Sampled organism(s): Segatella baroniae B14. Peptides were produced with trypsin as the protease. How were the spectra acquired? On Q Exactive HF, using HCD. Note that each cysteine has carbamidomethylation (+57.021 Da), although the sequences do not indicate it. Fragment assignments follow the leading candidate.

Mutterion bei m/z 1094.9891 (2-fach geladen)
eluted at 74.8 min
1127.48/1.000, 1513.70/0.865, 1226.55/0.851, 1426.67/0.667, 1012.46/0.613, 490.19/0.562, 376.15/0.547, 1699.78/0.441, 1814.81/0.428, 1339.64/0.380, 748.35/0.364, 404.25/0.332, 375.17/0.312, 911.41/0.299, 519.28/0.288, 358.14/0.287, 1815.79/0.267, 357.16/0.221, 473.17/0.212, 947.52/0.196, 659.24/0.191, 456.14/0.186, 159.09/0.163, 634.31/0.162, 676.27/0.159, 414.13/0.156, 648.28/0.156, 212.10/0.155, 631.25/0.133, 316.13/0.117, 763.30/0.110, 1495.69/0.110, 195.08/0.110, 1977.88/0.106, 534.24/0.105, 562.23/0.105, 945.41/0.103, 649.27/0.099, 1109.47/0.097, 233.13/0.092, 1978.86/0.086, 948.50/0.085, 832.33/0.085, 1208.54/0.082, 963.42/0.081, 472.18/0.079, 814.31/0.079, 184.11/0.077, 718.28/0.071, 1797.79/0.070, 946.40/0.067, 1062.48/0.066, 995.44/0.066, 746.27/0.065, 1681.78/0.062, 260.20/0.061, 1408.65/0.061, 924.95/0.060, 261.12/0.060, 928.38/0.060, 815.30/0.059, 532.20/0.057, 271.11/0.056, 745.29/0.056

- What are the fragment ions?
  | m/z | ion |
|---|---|
| 260.20 | y(2) +LK |
| 404.25 | y(4) +GS |
| 519.28 | y(5) +D |
| 634.31 | y(6) +D |
| 748.35 | y(7) +N |
| 911.41 | y(8) +Y |
| 1012.46 | y(9) +T |
| 1127.48 | y(10) +D |
| 1226.55 | y(11) +V |
| 1339.64 | y(12) +L |
| 1426.67 | y(13) +S |
| 1513.70 | y(14) +S |
| 1699.78 | y(15) +W |
| 1814.81 | y(16) +D |
| 1977.88 | y(17) +Y |
| 212.10 | b(2) +NP |
| 375.17 | b(3) +Y |
| 490.19 | b(4) +D |
| 676.27 | b(5) +W |
| 763.30 | b(6) +S |
| 963.42 | b(8) +SL |
| 995.44 | y(9)-NH3 |
| 1109.47 | y(10)-H2O |
| 1208.54 | y(11)-H2O |
| 1408.65 | y(13)-H2O |
| 1495.69 | y(14)-H2O |
| 1681.78 | y(15)-H2O |
| 1797.79 | y(16)-NH3 |
| 195.08 | b(2)-NH3 |
| 357.16 | b(3)-H2O |
| 358.14 | b(3)-NH3 |
| 472.18 | b(4)-H2O |
| 473.17 | b(4)-NH3 |
| 659.24 | b(5)-NH3 |
| 745.29 | b(6)-H2O |
| 746.27 | b(6)-NH3 |
| 832.33 | b(7)-H2O |
| 945.41 | b(8)-H2O |
| 946.40 | b(8)-NH3 |
| 184.11 | a(2) |
| 648.28 | a(5) |
| 233.13 | int. PY-CO |
| 261.12 | int. PY |
| 376.15 | int. PYD |
| 562.23 | int. PYDW |
| 159.09 | Imm-W |

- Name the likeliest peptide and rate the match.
  NPYDWSSLVDTYNDDGSLK
Chance of being right: 99%

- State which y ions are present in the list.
  y2, y4, y5, y6, y7, y8, y9, y10, y11, y12, y13, y14, y15, y16 and y17.